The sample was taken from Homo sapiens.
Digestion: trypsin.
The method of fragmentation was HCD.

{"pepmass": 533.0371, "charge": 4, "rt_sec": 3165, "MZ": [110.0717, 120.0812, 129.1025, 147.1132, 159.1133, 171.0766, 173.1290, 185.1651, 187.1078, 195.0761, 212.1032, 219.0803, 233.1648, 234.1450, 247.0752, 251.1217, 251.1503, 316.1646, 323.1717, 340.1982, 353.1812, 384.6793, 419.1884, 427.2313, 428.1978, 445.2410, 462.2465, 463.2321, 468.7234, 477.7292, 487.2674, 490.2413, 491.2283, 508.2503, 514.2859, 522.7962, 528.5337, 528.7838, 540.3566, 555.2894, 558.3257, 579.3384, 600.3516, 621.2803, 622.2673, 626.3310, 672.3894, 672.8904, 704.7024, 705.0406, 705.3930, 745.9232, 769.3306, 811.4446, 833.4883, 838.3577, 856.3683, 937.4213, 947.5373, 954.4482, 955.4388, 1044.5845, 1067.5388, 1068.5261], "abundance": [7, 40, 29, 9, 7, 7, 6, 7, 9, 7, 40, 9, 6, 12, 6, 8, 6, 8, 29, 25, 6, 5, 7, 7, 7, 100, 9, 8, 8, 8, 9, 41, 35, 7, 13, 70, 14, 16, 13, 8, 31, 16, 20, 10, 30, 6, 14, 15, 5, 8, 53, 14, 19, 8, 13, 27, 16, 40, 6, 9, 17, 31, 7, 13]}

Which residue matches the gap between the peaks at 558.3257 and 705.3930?
Between the peaks lies a gap of 147.0673, matching phenylalanine (F), for which the residue mass is 147.0684.

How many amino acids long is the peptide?
Number of residues: 18.

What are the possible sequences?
{"QELHMFSVIPNKFLPNSK": "very high, 99%"}

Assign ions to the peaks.
y1 at 147.11; y2 at 234.15; y4 at 445.24; y5 at 558.33; y6 at 705.39; y7 at 833.49; y8 at 947.54; y9 at 1044.58; y9²⁺ at 522.80; y10²⁺ at 579.34; y12²⁺ at 672.39; y13²⁺ at 745.92; y14²⁺ at 811.44; b4 at 508.25; y1-H2O at 129.10; y4-H2O at 427.23; y9-NH3²⁺ at 514.29; b3-H2O at 353.18; b4-H2O at 490.24; b4-NH3 at 491.23; b5-H2O at 621.28; b5-NH3 at 622.27; b6-NH3 at 769.33; b6-H2O²⁺ at 384.68; b7-NH3 at 856.37; b7-H2O²⁺ at 428.20; b8-H2O at 954.45; b8-NH3 at 955.44; b8-H2O²⁺ at 477.73; b9-H2O at 1067.54; b9-NH3 at 1068.53; p-H2O⁴⁺ at 528.53; p-NH3⁴⁺ at 528.78; int(SV-CO) at 159.11; int(SV) at 187.11; int(PN) at 212.10; int(LH) at 251.15; int(PNK) at 340.20; int(PNKF) at 487.27; int(PNKFL) at 600.35; Imm-H at 110.07; Imm-F at 120.08; y12²⁺ 13C at 672.89

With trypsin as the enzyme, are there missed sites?
Yes; the enzyme missed 1, after K12.

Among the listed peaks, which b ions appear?
b4.